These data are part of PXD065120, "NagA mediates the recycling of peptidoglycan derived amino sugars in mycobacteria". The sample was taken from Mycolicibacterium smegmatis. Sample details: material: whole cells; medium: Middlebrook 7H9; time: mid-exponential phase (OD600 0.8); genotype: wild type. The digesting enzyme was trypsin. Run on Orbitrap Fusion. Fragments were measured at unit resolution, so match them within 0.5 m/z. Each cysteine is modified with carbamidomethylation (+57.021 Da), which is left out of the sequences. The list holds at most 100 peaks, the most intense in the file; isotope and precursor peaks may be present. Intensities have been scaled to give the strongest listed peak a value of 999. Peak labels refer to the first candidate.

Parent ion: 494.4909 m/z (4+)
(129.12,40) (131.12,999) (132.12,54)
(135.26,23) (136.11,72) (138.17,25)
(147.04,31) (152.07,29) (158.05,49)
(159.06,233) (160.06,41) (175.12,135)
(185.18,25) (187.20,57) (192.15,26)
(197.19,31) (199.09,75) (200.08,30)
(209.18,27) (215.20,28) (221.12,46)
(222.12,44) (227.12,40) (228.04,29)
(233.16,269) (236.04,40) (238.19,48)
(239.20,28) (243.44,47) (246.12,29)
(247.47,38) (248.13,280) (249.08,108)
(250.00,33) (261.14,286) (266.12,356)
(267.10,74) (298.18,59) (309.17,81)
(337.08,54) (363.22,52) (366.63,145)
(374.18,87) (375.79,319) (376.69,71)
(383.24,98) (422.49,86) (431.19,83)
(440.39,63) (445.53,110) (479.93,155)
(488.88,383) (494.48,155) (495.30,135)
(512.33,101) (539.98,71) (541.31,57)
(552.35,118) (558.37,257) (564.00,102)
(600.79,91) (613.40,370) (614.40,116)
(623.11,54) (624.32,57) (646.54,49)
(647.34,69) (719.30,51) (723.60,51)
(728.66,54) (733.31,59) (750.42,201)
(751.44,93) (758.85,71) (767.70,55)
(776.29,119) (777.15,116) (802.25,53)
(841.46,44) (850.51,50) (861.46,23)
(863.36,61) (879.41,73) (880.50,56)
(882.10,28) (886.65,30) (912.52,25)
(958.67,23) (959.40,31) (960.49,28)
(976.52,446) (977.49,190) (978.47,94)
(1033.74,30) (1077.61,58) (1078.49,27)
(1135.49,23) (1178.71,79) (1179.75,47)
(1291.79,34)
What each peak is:
  175.12 y1
  246.12 y2
  383.24 y3
  512.33 y4
  750.42 y6
  375.79 y6 2+
  879.41 y7
  976.52 y8
  1077.61 y9
  1178.71 y10
  1291.79 y11
  646.54 y11 2+
  776.29 y13 2+
  564.00 y14 3+
  159.06 b2
  261.14 b6 2+
  861.46 y7-H2O
  131.12 a2
  488.88 y8 2+ or b14 3+
  613.40 y5 or b12 2+
  136.11 Imm-Y
  751.44 y6 iso1
  977.49 y8 iso1
  1078.49 y9 iso1
  1179.75 y10 iso1
Possible identities:
1. SAGAHPYLTTPEHTEHAR (confident, 99%)
Modifications: none
Calculated mass: 1973.9344 Da
Precursor mass error: +0.1 ppm
Cleavages seen: 14 of 17
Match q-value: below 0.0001
Protein: Luciferase-like domain-containing protein (MSMEG_1513, A0QSK7)
Protein positions: 149-166
Protein's organism: Mycolicibacterium smegmatis
Observed mass: 1973.934 Da
Order not shown by the fragments: S1-A2, G3-A4, H13-T14